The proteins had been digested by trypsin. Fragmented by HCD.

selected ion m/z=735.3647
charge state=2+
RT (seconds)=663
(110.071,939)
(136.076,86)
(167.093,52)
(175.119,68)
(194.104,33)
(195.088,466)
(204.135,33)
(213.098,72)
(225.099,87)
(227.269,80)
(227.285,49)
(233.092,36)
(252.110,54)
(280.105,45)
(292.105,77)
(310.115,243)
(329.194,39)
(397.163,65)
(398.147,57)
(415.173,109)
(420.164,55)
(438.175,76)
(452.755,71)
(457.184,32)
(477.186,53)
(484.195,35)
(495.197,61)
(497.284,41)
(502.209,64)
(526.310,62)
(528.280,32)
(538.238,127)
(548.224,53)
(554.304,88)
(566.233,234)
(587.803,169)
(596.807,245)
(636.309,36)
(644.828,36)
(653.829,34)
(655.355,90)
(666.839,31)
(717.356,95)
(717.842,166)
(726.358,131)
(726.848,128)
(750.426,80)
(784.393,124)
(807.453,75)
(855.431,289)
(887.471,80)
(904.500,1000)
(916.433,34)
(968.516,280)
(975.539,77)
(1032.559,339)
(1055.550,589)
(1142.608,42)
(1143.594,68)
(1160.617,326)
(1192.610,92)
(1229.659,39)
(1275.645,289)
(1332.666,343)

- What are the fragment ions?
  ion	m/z
imm(H)	110.071
imm(Y)	136.076
y1	175.119
int HS	225.099
int NH	252.110
b3-18	397.163
b3-17	398.147
b3	415.173
b4-18	484.195
b4	502.209
y4	526.310
y9^2+	528.280
y10-18^2+	587.803
y10^2+	596.807
y11-18^2+	644.828
y11^2+	653.829
y5	655.355
precursor-18^2+	726.358
precursor-17^2+	726.848
y6	784.393
y7	855.431
y8	968.516
y9	1055.550
y10	1192.610

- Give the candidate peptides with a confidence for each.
    YNHSLAEEHTLR (0.99)

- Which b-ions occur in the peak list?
  b3 and b4.

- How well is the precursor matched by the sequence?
  Calculated m/z 735.3602 implies an error of +6.1 ppm.